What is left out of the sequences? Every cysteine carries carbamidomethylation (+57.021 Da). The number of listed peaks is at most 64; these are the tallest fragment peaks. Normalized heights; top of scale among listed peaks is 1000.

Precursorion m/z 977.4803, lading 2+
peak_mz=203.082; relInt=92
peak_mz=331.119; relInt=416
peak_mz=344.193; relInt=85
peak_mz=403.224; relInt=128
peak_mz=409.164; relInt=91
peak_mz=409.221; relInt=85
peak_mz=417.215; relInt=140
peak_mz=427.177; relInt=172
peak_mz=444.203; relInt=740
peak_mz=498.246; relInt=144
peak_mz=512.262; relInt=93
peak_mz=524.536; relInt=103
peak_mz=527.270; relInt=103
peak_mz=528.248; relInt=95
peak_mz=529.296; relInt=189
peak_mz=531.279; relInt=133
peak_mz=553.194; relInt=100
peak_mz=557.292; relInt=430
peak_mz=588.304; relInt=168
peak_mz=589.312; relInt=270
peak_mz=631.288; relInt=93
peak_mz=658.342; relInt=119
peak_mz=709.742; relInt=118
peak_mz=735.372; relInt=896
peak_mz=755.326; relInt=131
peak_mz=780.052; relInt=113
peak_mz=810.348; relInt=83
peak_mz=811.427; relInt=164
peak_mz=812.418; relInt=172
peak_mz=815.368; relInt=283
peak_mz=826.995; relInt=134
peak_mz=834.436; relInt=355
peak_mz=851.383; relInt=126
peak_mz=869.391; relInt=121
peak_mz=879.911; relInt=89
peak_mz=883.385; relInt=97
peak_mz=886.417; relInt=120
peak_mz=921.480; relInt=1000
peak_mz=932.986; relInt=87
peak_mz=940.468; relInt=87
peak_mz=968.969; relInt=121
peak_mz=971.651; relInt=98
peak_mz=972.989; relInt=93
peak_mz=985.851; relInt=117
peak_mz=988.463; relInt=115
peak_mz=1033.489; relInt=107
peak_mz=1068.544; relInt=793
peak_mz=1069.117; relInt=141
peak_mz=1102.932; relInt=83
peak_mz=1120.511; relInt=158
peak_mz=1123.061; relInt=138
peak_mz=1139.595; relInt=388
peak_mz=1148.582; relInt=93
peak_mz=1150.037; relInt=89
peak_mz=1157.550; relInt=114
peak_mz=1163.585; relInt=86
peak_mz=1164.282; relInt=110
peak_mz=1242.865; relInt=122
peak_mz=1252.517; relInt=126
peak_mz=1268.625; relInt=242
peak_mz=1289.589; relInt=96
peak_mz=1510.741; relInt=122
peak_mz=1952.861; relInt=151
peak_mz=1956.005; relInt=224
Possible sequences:
1. SNELLEEAFSVFGQVER | 99%
Modified residues: none
Molecular formula: C86H132N22O30
Error: -1.0 ppm
Share of listed intensity explained: 60%
Species: Mus musculus
Measured neutral mass: 1952.946 Da
Specificity: one end was not made by the enzyme
Marked peaks:
peak_mz=203.082; relInt=92; label=unknown
peak_mz=331.119; relInt=416; label=b3
peak_mz=344.193; relInt=85; label=unknown
peak_mz=403.224; relInt=128; label=y3
peak_mz=409.164; relInt=91; label=unknown
peak_mz=409.221; relInt=85; label=unknown
peak_mz=417.215; relInt=140; label=unknown
peak_mz=427.177; relInt=172; label=b4-NH3
peak_mz=444.203; relInt=740; label=b4
peak_mz=498.246; relInt=144; label=unknown
peak_mz=512.262; relInt=93; label=unknown
peak_mz=524.536; relInt=103; label=unknown
peak_mz=527.270; relInt=103; label=unknown
peak_mz=528.248; relInt=95; label=unknown
peak_mz=529.296; relInt=189; label=a5
peak_mz=531.279; relInt=133; label=y4
peak_mz=553.194; relInt=100; label=unknown
peak_mz=557.292; relInt=430; label=b5
peak_mz=588.304; relInt=168; label=y5
peak_mz=589.312; relInt=270; label=unknown
peak_mz=631.288; relInt=93; label=unknown
peak_mz=658.342; relInt=119; label=unknown
peak_mz=709.742; relInt=118; label=unknown
peak_mz=735.372; relInt=896; label=y6
peak_mz=755.326; relInt=131; label=unknown
peak_mz=780.052; relInt=113; label=unknown
peak_mz=810.348; relInt=83; label=unknown
peak_mz=811.427; relInt=164; label=unknown
peak_mz=812.418; relInt=172; label=y14++
peak_mz=815.368; relInt=283; label=b7
peak_mz=826.995; relInt=134; label=unknown
peak_mz=834.436; relInt=355; label=y7
peak_mz=851.383; relInt=126; label=unknown
peak_mz=869.391; relInt=121; label=b8-NH3
peak_mz=879.911; relInt=89; label=unknown
peak_mz=883.385; relInt=97; label=unknown
peak_mz=886.417; relInt=120; label=b8
peak_mz=921.480; relInt=1000; label=y8
peak_mz=932.986; relInt=87; label=unknown
peak_mz=940.468; relInt=87; label=unknown
peak_mz=968.969; relInt=121; label=precursor-NH3++
peak_mz=971.651; relInt=98; label=unknown
peak_mz=972.989; relInt=93; label=unknown
peak_mz=985.851; relInt=117; label=unknown
peak_mz=988.463; relInt=115; label=unknown
peak_mz=1033.489; relInt=107; label=b9
peak_mz=1068.544; relInt=793; label=y9
peak_mz=1069.117; relInt=141; label=unknown
peak_mz=1102.932; relInt=83; label=unknown
peak_mz=1120.511; relInt=158; label=b10
peak_mz=1123.061; relInt=138; label=unknown
peak_mz=1139.595; relInt=388; label=y10
peak_mz=1148.582; relInt=93; label=unknown
peak_mz=1150.037; relInt=89; label=unknown
peak_mz=1157.550; relInt=114; label=unknown
peak_mz=1163.585; relInt=86; label=unknown
peak_mz=1164.282; relInt=110; label=unknown
peak_mz=1242.865; relInt=122; label=unknown
peak_mz=1252.517; relInt=126; label=unknown
peak_mz=1268.625; relInt=242; label=y11
peak_mz=1289.589; relInt=96; label=unknown
peak_mz=1510.741; relInt=122; label=y13
peak_mz=1952.861; relInt=151; label=unknown
peak_mz=1956.005; relInt=224; label=unknown

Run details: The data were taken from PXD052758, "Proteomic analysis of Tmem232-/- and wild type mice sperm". Organism: Mus musculus. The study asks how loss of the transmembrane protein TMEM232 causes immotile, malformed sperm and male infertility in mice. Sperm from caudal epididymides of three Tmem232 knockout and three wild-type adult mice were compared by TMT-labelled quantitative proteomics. Conditions of this sample: material: sperm from caudal epididymis; time: 8 weeks old; multiplexed genotypes: Tmem232 knockout and wild type. The protein sample was treated with trypsin for digestion. Measurements were performed with timsTOF Pro as the instrument. Multiply charged fragments may be listed at their singly charged m/z, since the data were charge-deconvoluted.